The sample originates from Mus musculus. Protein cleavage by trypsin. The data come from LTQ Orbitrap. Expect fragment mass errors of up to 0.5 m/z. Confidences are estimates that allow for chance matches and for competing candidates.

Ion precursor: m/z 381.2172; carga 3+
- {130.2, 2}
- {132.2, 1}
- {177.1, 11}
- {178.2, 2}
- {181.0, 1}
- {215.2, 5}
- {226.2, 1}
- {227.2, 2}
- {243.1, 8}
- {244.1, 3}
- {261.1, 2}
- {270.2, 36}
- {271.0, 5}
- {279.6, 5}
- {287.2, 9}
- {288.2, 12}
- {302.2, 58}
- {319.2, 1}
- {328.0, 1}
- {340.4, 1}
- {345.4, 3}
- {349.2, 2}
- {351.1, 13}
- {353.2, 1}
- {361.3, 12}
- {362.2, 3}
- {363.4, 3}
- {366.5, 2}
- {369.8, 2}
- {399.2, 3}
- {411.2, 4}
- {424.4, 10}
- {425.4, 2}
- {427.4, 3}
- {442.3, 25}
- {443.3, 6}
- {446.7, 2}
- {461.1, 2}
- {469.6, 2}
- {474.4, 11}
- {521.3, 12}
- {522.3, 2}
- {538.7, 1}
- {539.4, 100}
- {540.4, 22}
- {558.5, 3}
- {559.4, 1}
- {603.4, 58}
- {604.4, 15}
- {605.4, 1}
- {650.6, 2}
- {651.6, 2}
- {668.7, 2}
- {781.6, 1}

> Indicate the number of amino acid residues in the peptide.
A total of 9 residues.

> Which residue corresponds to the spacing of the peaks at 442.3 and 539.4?
Gap 97.1: proline (P), residue mass 97.1.

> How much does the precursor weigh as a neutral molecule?
Multiplying (m/z − 1.00728) by 3 gives a neutral mass of 1140.630 Da.

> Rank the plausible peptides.
[Carbamidomethyl]-FRLEPPTPK (85%)

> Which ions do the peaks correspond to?
345.4 (y3+) | 442.3 (y4+) | 539.4 (y5+) | 270.2 (y5++) | 469.6 (y8++) | 361.3 (b2+) | 474.4 (b3+) | 603.4 (b4+) | 302.2 (b4++) | 351.1 (b5++) | 399.2 (b6++) | 130.2 (y1-NH3+) | 521.3 (y5-H2O+) | 177.1 (a1+) | 362.2 (b2+ M+1) | 443.3 (y4+ M+1) | 540.4 (y5+ M+1) | 604.4 (b4+ M+1)